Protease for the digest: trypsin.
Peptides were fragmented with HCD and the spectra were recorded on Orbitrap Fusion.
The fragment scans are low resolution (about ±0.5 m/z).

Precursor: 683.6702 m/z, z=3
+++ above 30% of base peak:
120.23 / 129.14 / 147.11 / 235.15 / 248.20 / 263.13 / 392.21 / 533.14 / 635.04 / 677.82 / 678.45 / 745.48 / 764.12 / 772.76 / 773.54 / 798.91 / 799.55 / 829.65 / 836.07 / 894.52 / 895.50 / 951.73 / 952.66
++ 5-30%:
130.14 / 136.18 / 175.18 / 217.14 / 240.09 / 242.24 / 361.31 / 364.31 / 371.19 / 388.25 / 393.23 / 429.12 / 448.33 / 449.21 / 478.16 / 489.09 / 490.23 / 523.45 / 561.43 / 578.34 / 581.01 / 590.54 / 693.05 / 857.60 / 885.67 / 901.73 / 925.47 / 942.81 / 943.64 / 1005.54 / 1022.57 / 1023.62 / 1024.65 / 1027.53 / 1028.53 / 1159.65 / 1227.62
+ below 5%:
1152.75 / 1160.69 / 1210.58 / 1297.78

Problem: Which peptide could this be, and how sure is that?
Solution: FDELKEQHQSMDISLTK, 99%

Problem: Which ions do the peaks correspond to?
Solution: 894.52 y8; 635.04 b16^3+ or y16^3+; 263.13 b2; 829.65 y14^2+; 951.73 y16^2+; 677.82 prec-H2O^3+; 129.14 y1-H2O; 772.76 y13^2+; 392.21 b3; 120.23 Imm-F; 248.20 y2; 895.50 y8 M+1; 836.07 b14-H2O^2+; 235.15 a2; 147.11 y1; 561.43 y5; 448.33 y4; 1022.57 y9; 578.34 b9^2+; 1023.62 y9 M+1; 1027.53 b8; 1005.54 y9-NH3; 393.23 b3 M+1; 361.31 y3; 901.73 b15^2+; 1159.65 y10; 449.21 y4 M+1; 364.31 a3; 1160.69 y10 M+1

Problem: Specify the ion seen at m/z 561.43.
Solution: What appears at m/z 561.43 is y5, namely the last 5 residues (ISLTK), charge 1+.

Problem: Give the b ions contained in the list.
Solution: b2, b3, b8, b9 and b15.

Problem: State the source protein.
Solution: Protein Daple (Ccdc88c, Q6VGS5), residues 1291 to 1307; it is shared, with other genes numbering 1.